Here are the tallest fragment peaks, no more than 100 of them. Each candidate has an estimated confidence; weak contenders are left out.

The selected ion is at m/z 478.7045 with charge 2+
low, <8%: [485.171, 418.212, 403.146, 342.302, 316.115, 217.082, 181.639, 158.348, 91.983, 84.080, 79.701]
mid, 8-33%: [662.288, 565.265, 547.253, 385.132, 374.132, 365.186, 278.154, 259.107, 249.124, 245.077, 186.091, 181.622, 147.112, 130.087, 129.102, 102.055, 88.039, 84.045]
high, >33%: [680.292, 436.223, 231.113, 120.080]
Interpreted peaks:
147.112  y1
278.154  y2
365.186  y3
436.223  y4
565.265  y5
680.292  y6
129.102  y1-H2O
130.087  y1-NH3
418.212  y4-H2O
547.253  y5-H2O
662.288  y6-H2O
259.107  b2-H2O
374.132  b3-H2O
102.055  a1
249.124  a2
217.082  internal DE-CO
245.077  internal DE
316.115  internal DEA
403.146  internal DEAS
84.045  immonium E-H2O
84.080  immonium K-NH3
88.039  immonium D
120.080  immonium F
Sequence: EFDEASMK
Estimated confidence: 99%
Other possibilities: none
Modifications: none
Formula: C40H61N9O16S
Cleavages seen: 6 of 7
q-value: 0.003
Measured neutral mass: 955.394 Da
Specificity: one end was not made by the enzyme
Stretches of unproven order: E1-F2

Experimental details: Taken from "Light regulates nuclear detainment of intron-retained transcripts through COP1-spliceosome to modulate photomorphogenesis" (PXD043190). Species: Arabidopsis thaliana. The sample: genotype: DCS2 overexpression (YFP tag); treatment: immunoprecipitation bait DCS2 (YFP tag). Digest: trypsin. Which instrument and fragmentation? Orbitrap Fusion and HCD.